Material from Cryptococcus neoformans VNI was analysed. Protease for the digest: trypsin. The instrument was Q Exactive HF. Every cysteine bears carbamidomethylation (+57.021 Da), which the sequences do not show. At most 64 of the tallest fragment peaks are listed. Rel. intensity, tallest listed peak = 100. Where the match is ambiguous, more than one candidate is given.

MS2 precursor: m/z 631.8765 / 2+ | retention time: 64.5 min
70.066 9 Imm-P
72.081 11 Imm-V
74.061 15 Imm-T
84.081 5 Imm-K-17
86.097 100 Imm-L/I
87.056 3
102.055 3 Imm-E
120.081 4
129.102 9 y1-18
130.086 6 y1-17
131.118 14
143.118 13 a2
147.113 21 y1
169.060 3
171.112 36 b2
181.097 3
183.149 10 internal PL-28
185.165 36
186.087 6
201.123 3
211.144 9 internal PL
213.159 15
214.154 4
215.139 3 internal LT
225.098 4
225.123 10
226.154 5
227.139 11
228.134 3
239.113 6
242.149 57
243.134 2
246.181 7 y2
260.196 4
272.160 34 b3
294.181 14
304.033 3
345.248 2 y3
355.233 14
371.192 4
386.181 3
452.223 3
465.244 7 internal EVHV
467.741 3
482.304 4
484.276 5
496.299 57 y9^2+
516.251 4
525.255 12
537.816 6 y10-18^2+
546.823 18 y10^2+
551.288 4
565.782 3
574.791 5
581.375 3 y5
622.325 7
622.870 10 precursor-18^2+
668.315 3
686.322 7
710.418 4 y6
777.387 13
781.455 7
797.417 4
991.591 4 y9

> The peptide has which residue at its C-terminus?
Lysine, K.

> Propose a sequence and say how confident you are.
GLTPLAEVHVVK
Chance of being right: 0.99
Not ruled out: none
Apparently also in the isolation window: IQLEPEVYNR, 2+, precursor 630.83. Ions: b2 242.149, b3 355.233, y3 452.223, b4 484.276, y4 551.288, y6 777.387